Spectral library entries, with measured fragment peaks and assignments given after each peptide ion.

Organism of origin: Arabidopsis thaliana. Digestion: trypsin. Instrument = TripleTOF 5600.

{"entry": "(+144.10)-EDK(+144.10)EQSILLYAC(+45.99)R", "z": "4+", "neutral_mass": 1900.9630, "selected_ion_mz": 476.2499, "peak_list": [[136.068,40],[145.104,26],[291.211,27],[307.090,20,"y2-NH3"],[331.191,20,"b3 2+"],[373.532,20],[381.710,20],[389.171,26,"b2"],[395.149,37,"y3"],[459.740,45,"b5 2+"],[503.257,55,"b6 2+"],[558.214,100,"y4"],[558.250,26],[559.782,31],[671.294,46,"y5"],[671.332,46],[672.888,20,"b9 2+"],[746.384,10],[774.362,15],[784.385,42,"y6"],[785.371,17],[790.420,26,"b4"],[918.474,10,"b5"],[977.529,12],[987.499,61,"b6-H2O"],[987.512,20],[1005.506,25,"b6"],[1090.606,26],[1118.616,82],[1231.677,86,"b8"],[1370.778,20]]}
Match confidence: firm, 99%

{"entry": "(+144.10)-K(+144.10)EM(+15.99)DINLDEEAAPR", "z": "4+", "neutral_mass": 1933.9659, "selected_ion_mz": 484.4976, "peak_list": [[101.084,15],[102.048,17],[110.067,40],[112.083,22],[113.091,16],[127.084,15],[145.098,23],[145.109,54,"whole tag"],[158.076,18],[163.116,39],[175.112,26],[183.105,15],[217.077,14],[255.140,61],[258.192,18],[272.156,39],[274.146,16],[280.170,14],[291.210,44],[301.201,13],[315.196,18],[336.674,13,"y6 2+"],[338.178,13],[343.195,24],[343.210,34,"y3"],[347.200,19,"b3 2+"],[348.230,17],[362.257,22],[372.708,49],[373.224,16],[404.699,23],[405.224,18],[405.254,13],[414.242,100,"y4"],[414.272,18],[435.271,18],[461.245,20,"b5 2+"],[486.269,20],[504.269,18],[518.272,77,"b6 2+"],[518.794,21],[525.271,18,"y5-H2O"],[528.327,15],[543.285,49,"y5"],[543.312,25],[565.321,20],[574.815,37,"b7 2+"],[587.820,15],[600.331,20],[629.390,18],[632.323,36,"b8 2+"],[632.347,30],[645.357,16],[653.867,15],[654.320,25,"y6-H2O"],[672.330,40,"y6"],[672.352,18],[678.409,18],[744.407,23,"b4-CH4SO"],[787.341,22],[807.433,29],[823.442,16],[919.497,17],[1392.693,38,"b9"]]}
Match confidence: firm, 99%

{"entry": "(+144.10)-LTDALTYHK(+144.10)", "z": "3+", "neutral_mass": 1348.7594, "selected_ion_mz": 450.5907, "peak_list": [[101.083,6],[110.066,39],[136.072,31],[145.104,25],[163.113,7],[175.115,5],[214.648,5],[228.191,5],[230.194,11,"a1"],[237.116,9],[246.189,7],[258.189,14,"b1"],[280.172,8],[290.212,6],[291.211,100,"y1"],[296.170,9,"y3 2+"],[301.128,8,"int(YH)"],[301.194,7],[348.234,6],[359.236,7,"b2"],[376.269,6],[378.241,6],[404.307,7],[410.252,7],[417.223,7],[419.273,7],[427.277,6],[428.265,16],[428.272,53,"y2"],[428.294,13],[442.276,5],[444.269,5],[444.586,9,"precursor-H2O 3+"],[456.259,7,"b3-H2O"],[464.261,7],[473.264,7],[474.262,90,"b3"],[474.289,14],[474.305,7],[501.282,5],[517.304,5,"a4"],[530.288,6,"b8 2+"],[530.311,7],[545.301,68,"b4"],[545.326,22],[591.334,20,"y3"],[591.371,6],[630.393,9,"a5"],[658.356,6],[658.387,23,"b5"],[692.384,20,"y4"],[692.397,12],[715.394,7],[741.406,10],[741.432,18,"b6-H2O"],[741.456,8],[759.431,10,"b6"],[759.460,9],[876.501,10,"y6"],[899.611,9],[922.517,6,"b7"],[945.584,5],[1091.586,15],[1205.642,8]]}
Match confidence: firm, 99%

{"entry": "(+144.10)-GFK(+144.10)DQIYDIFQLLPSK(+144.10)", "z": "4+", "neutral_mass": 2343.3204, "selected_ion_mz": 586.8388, "peak_list": [[101.073,4],[120.076,21],[136.067,4],[145.101,7],[165.099,3],[174.136,3,"a1"],[202.128,3,"b1"],[228.178,4],[276.125,4],[291.204,11],[291.217,16,"y1"],[368.734,3],[378.236,19],[378.253,16,"y2"],[388.236,5],[432.738,9,"b5 2+"],[432.769,4],[433.255,4],[439.289,3],[457.294,5,"y3-H2O"],[473.293,4],[474.301,5],[475.290,7],[475.295,100,"y3"],[475.318,11],[476.313,13],[477.280,3],[592.315,4],[592.345,5],[624.025,5],[627.843,5],[628.368,8],[701.466,4,"y5"],[720.377,7],[736.406,9],[736.413,13],[736.422,9,"b4"],[736.451,4],[822.445,29,"b11 2+"],[836.471,5],[864.484,7,"b5"],[864.522,4],[878.962,3],[878.990,12,"b12 2+"],[879.023,4],[879.511,3],[949.584,3],[977.552,5,"b6"],[1111.596,3],[1140.636,5,"b7"],[1255.650,5],[1255.659,68,"b8"],[1255.694,5],[1340.795,3],[1368.742,26,"b9"],[1368.860,4],[1487.843,3],[1515.795,10,"b10"],[1515.822,5],[1515.838,7],[1532.855,6],[1615.889,4],[1643.865,6,"b11"],[1644.912,13]]}
Match confidence: firm, 99%

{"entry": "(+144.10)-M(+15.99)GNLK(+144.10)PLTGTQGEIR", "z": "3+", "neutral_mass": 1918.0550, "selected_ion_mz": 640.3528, "peak_list": [[101.066,19],[101.087,19],[145.105,60],[158.084,19],[175.116,39,"y1"],[183.145,21],[228.175,37],[271.165,23],[288.198,89,"y2"],[291.214,19],[301.191,23],[326.137,19],[351.202,19],[354.178,19],[371.237,15],[379.263,15],[392.257,15],[399.208,52,"b3-CH4SO"],[463.203,15,"b3"],[466.277,19],[474.268,27,"y4"],[529.314,23],[557.341,49],[558.352,22],[602.328,30,"y5"],[608.004,19],[614.379,23],[619.029,34,"precursor-CH4SO 3+"],[619.360,92],[626.354,23],[634.687,19,"precursor-NH3 3+"],[638.699,24],[704.385,19],[741.369,15],[760.391,31,"y7"],[784.384,20],[784.497,69],[800.426,15],[814.962,26],[816.940,22],[817.409,18],[820.477,15],[844.424,20,"y8-NH3"],[848.490,56,"b5"],[848.505,15],[856.487,45],[861.455,79,"y8"],[862.444,20],[888.491,20],[891.428,15],[892.439,19],[974.543,15,"y9"],[975.519,18],[1028.596,16],[1037.567,15],[1054.557,19,"y10-NH3"],[1071.566,96,"y10"],[1071.599,100],[1071.625,22],[1071.661,42],[1072.590,26],[1279.703,82],[1280.784,55],[1567.869,23,"b13-CH4SO"]]}
Match confidence: firm, 99%